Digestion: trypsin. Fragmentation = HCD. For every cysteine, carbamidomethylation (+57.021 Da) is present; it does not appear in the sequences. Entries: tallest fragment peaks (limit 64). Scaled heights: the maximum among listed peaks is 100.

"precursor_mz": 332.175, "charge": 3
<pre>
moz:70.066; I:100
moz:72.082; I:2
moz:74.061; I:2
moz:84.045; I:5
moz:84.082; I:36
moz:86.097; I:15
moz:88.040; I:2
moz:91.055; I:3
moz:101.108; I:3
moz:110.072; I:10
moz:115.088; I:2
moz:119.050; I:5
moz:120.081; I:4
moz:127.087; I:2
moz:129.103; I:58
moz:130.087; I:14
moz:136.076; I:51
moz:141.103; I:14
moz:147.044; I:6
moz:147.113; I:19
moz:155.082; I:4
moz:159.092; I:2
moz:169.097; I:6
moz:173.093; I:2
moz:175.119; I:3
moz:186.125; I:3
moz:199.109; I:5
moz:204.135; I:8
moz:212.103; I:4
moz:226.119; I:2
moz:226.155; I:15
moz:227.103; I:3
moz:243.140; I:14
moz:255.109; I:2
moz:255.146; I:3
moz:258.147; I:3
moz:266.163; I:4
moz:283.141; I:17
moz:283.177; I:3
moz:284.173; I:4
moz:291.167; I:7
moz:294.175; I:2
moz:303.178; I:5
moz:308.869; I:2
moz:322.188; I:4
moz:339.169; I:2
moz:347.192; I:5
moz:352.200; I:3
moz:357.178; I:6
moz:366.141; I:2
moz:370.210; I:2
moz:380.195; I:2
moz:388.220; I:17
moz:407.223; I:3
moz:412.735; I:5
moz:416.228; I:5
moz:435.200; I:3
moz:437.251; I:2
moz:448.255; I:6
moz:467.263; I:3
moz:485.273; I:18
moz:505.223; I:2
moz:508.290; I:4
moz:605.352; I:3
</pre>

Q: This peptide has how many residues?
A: 8 residues long.

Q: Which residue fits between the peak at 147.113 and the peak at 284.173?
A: The separation is 137.060, consistent with histidine (H) at residue mass 137.059.

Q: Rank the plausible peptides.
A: YPEHAIHK
Reliability: 98%
Lower-ranked matches: none

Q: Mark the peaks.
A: 70.066 = P immonium | 129.103 = y1-H2O | 136.076 = Y immonium | 84.082 = K-NH3 immonium | 147.113 = y1 | 86.097 = L/I immonium | 130.087 = y1-NH3 | 110.072 = H immonium | 199.109 = internal-PE-CO | 84.045 = E-H2O immonium | 416.228 = y7²⁺ | 303.178 = y5²⁺ | 266.163 = y2-H2O | 322.188 = internal-HAI | 284.173 = y2 | 605.352 = y5 | 227.103 = internal-PE | 407.223 = y7-H2O²⁺ | 435.200 = internal-PEHA | 101.108 = K immonium | 74.061 = y1²⁺ | 255.109 = b4-H2O²⁺

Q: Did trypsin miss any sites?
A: Count: 0.

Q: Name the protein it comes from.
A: DNA replication licensing factor MCM5 (MCM5, P33992), residues 703 to 710.